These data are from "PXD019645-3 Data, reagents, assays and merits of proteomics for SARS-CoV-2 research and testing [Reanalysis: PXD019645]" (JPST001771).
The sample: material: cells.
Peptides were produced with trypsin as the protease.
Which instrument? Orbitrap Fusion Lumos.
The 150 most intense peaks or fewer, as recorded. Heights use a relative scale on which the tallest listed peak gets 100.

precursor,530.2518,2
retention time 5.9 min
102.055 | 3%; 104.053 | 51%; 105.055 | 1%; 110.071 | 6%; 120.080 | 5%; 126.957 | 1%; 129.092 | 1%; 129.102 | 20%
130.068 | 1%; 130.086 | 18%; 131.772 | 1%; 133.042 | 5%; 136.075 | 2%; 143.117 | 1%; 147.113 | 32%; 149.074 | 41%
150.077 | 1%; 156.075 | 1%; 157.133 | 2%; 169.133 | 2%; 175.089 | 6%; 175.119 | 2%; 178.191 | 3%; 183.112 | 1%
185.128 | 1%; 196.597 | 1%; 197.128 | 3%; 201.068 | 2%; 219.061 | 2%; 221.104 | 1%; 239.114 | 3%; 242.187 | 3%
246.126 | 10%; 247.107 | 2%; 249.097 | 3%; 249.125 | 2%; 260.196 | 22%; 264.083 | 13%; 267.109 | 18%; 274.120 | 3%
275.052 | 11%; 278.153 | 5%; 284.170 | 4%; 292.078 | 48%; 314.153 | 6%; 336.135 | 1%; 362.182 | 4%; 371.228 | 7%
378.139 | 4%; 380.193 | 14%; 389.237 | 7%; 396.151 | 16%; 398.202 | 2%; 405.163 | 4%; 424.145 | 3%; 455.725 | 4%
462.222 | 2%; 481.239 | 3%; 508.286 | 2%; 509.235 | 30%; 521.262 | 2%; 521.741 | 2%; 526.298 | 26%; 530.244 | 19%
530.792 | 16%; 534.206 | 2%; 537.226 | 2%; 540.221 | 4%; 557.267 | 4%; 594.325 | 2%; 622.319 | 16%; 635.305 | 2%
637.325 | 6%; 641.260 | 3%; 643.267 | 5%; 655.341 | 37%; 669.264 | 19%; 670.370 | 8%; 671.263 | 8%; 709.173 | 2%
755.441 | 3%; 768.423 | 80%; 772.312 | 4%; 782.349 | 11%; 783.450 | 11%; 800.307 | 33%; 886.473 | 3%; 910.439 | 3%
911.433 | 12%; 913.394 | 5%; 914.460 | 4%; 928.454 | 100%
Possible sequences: {"MC[+57.0215]IEEHLK": 0.45, "MC[+57.0215]EIHELK": 0.25}
Precursor neutral mass: 1058.489 Da
Identified fragments for the leading candidate: y1+ 147.113; y2+ 260.196; y4+ 526.298; y5+ 655.341; y6+ 768.423; y7+ 928.454; b2+ 292.078; b3+ 405.163; b4+ 534.206; b6+ 800.307; b7+ 913.394; y1-H2O+ 129.102; y1-NH3+ 130.086; y2-H2O+ 242.187; y4-H2O+ 508.286; y5-H2O+ 637.325; y7-H2O+ 910.439; y7-NH3+ 911.433; y7-H2O++ 455.725; a2+ 264.083; a6+ 772.312; p-NH3++ 521.741; int. EH-CO 239.114; int. C[+57.0215]I-CO 246.126; int. EH-H2O 249.097; int. EH 267.109; int. C[+57.0215]I 274.120; int. EHL-H2O 362.182; int. EEH-H2O 378.139; int. EHL 380.193; int. EEH 396.151; int. IEEH 509.235; imm. E 102.055; imm. M 104.053; imm. H 110.071; imm. C(cam) 133.042; imm. M M+1 105.055